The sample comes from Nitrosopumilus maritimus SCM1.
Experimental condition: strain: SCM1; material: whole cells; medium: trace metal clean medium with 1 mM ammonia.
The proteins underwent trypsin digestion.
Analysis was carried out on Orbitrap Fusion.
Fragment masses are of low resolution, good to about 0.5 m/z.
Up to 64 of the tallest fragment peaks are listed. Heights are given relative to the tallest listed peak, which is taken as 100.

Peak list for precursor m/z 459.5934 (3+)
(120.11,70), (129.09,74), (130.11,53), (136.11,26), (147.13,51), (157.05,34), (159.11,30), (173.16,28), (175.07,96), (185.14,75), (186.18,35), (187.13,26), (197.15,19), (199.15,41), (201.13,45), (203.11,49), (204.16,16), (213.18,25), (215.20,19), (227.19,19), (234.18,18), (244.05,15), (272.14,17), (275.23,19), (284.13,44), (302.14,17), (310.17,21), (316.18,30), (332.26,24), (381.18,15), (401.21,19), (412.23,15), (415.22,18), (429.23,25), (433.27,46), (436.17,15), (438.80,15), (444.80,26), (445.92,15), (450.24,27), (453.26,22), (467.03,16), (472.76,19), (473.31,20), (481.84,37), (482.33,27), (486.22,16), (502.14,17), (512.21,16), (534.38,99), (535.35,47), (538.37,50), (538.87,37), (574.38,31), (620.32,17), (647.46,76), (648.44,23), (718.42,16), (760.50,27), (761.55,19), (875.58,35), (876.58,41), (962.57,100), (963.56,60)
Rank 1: DSVLSDLLTTGKK
Est. probability: 99%
Chemical formula: C59H105N15O22
Intensity explained: 47%
Backbone bonds with an ion: 11 of 12
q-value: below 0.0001
Measured neutral mass: 1375.758 Da
Residues whose order the peaks leave open: D1-S2
Fragment assignments: {"y1": 147.13, "y2": 275.23, "y3": 332.26, "y4": 433.27, "y5": 534.38, "y6": 647.46, "y7": 760.50, "y8": 875.58, "y9": 962.57, "y9^2": 481.84, "y10^2": 538.37, "b2": 203.11, "b3": 302.14, "b4": 415.22, "b2-H2O": 185.14, "b3-H2O": 284.13, "a2": 175.07, "b9^2 or y9-H2O^2": 472.76, "y5 13C": 535.35, "y6 13C": 648.44, "y9 13C": 963.56}